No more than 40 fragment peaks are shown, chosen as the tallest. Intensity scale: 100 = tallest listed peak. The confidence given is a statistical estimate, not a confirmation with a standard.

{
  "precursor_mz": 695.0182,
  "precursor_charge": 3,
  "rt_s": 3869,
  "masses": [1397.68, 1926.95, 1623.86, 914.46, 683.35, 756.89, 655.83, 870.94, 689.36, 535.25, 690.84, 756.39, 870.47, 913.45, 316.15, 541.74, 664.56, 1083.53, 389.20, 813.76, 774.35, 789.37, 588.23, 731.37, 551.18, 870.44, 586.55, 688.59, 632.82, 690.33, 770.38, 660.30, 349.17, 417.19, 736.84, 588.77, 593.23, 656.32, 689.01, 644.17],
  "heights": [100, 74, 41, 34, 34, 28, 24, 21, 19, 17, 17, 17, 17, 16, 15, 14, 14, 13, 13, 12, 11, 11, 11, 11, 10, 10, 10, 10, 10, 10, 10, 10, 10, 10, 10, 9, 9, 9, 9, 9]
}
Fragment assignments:
349.17 → y3
535.25 → y4
731.37 → y6
1083.53 → y10
655.83 → y12^2
1397.68 → y13
1623.86 → y15
913.45 → y17^2
1926.95 → y18
770.38 → y7-H2O
690.33 → y13-H2O^2
690.84 → y13-NH3^2
689.01 → prec-H2O^3
689.36 → prec-NH3^3
417.19 → TSDL internal
Suggested sequence: GVTSDLLSVQGHTGPVWSDK
Assignment confidence: 90%
Could also be: -
Mods: none
Calculated monoisotopic mass: 2082.0382 Da
Cleavages seen: 9 of 19
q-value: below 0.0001
Observed mass: 2082.033 Da
Residues the ladder does not order: G1-V2, S4-D5, V9-Q10, G11-G14, P15-V16, S18-K20

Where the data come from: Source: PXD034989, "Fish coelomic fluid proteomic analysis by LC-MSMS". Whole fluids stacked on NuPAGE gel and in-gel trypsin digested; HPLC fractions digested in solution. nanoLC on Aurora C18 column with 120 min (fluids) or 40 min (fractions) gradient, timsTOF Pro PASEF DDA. enzyme=trypsin. Measured on timsTOF Pro.